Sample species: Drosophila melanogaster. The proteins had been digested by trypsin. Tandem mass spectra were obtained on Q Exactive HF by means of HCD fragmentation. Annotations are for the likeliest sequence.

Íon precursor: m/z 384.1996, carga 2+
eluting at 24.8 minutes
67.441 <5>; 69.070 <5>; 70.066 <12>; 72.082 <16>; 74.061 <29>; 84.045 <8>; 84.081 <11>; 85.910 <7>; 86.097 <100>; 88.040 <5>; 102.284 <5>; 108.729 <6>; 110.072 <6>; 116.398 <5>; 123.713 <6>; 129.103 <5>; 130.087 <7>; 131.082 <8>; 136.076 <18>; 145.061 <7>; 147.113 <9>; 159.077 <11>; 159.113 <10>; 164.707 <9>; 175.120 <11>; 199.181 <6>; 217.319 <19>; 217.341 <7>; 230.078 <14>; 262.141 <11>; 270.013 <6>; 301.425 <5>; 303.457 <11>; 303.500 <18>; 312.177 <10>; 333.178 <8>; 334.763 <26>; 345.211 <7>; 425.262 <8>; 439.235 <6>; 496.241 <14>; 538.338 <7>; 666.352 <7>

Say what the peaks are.
y1+ +K 147.113
y2+ +D 262.141
y3+ +A 333.178
y4+ +Y 496.241
y6+ +GI 666.352
b2+ +TG 159.077
y1-H2O+ 129.103
y1-NH3+ 130.087
a1+ 74.061
a2+ 131.082
imm K-NH3 84.081
imm L/I 86.097
imm D 88.040
imm Y 136.076

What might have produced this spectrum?
TGIYADK
How sure: very high, 99%

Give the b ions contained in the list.
b2.

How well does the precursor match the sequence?
theoretical_mz=384.2003; error=-1.9 ppm.

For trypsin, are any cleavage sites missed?
Missed cleavages: none.